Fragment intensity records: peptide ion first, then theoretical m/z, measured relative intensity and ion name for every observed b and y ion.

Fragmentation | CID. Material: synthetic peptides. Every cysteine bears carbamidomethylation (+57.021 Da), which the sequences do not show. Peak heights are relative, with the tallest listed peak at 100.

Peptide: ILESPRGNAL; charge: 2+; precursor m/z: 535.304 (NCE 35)
203.1390:2% [y(2)]
227.1754:42% [b(2)]
314.1823:1% [y(6)^2+]
356.2180:14% [b(3)]
357.6983:3% [y(7)^2+]
422.2196:19% [y(8)^2+]
434.2378:4% [b(8)^2+]
443.2500:12% [b(4)]
469.7563:27% [b(9)^2+]
478.7616:16% [y(9)^2+]
627.3573:18% [y(6)]
696.4039:3% [b(6)]
714.3893:44% [y(7)]
843.4319:100% [y(8)]
867.4683:2% [b(8)]
938.5054:4% [b(9)]
956.5160:5% [y(9)]

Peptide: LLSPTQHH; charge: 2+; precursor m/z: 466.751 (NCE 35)
156.0768:2% [y(1)]
227.1754:30% [b(2)]
261.6246:2% [y(4)^2+]
293.1357:2% [y(2)]
310.1510:5% [y(5)^2+]
314.2074:22% [b(3)]
353.6670:100% [y(6)^2+]
389.2163:9% [b(7)^2+]
410.2090:7% [y(7)^2+]
411.2602:1% [b(4)]
421.1942:3% [y(3)]
512.3079:2% [b(5)]
522.2419:2% [y(4)]
619.2947:38% [y(5)]
640.3665:1% [b(6)]
706.3267:62% [y(6)]
777.4254:3% [b(7)]

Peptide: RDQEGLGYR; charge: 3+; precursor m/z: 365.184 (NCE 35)
175.1190:2% [y(1)]
198.1055:5% [y(3)^2+]
254.6475:11% [y(4)^2+]
265.1219:12% [b(4)^2+]
272.1353:4% [b(2)]
283.1583:7% [y(5)^2+]
293.6326:18% [b(5)^2+]
338.1823:10% [y(2)]
347.6796:4% [y(6)^2+]
350.1747:77% [b(6)^2+]
378.6854:8% [b(7)^2+]
395.2037:100% [y(3)]
400.1939:5% [b(3)]
460.2170:2% [b(8)^2+]
508.2878:13% [y(4)]
529.2365:8% [b(4)]
565.3093:8% [y(5)]
586.2579:37% [b(5)]
699.3420:2% [b(6)]

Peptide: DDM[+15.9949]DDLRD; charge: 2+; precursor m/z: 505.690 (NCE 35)
231.0612:10% [b(2)]
290.1459:28% [y(2)]
378.0966:12% [b(3)]
390.6633:34% [y(6)^2+]
403.2299:24% [y(3)]
439.1714:100% [b(7)^2+]
448.1767:51% [y(7)^2+]
493.1235:19% [b(4)]
518.2569:10% [y(4)]
608.1505:14% [b(5)]
633.2839:43% [y(5)]
721.2345:9% [b(6)]
780.3193:18% [y(6)]
877.3356:6% [b(7)]